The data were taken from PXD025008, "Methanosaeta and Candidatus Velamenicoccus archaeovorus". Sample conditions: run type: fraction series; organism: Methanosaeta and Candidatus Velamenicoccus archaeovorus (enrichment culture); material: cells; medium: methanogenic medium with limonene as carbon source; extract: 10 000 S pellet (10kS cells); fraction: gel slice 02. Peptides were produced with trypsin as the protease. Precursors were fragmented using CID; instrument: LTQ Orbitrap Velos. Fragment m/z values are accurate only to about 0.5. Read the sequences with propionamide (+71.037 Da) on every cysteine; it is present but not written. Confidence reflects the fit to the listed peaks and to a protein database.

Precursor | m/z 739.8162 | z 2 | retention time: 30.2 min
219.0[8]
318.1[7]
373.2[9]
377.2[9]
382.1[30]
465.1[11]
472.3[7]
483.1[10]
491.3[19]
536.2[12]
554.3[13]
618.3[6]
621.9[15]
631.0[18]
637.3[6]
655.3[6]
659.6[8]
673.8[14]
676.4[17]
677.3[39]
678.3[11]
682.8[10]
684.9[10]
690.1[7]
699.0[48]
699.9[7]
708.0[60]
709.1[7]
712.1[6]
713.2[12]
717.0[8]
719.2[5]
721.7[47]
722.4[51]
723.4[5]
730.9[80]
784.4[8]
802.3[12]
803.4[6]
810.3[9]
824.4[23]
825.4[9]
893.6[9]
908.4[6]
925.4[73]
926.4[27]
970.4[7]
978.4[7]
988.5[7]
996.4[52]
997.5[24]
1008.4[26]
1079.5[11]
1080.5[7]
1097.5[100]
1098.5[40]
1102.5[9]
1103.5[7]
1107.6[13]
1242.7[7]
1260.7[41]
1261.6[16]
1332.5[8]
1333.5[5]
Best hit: M(+15.99)AYTATM(+15.99)WNTEK - secure
Formula: C63H95N15O22S2
Error: -2.6 ppm
Cleavages seen: 9 of 11
Marked peaks: 1097.5 y(9), 730.9 parent-H2O(2+), 925.4 y(7), 996.4 y(8), 1260.7 y(10), 1098.5 y(9) iso1, 677.3 y(5), 382.1 b(3), 926.4 y(7) iso1, 997.5 y(8) iso1, 824.4 y(6), 491.3 y(4), 631.0 y(10)(2+), 1261.6 y(10) iso1, 621.9 y(10)-H2O(2+), 554.3 b(5), 802.3 b(7), 536.2 b(5)-H2O, 1079.5 y(9)-H2O, 465.1 b(4)-H2O, 678.3 y(5) iso1, 483.1 b(4), 825.4 y(6) iso1, 1102.5 b(9), 377.2 y(3), 1332.5 b(11), 784.4 b(7)-H2O, 219.0 b(2), 1103.5 b(9) iso1, 988.5 b(8), 978.4 y(8)-H2O, 970.4 b(8)-H2O, 655.3 b(6), 908.4 y(7)-NH3, 637.3 b(6)-H2O, 803.4 b(7) iso1, 1333.5 b(11) iso1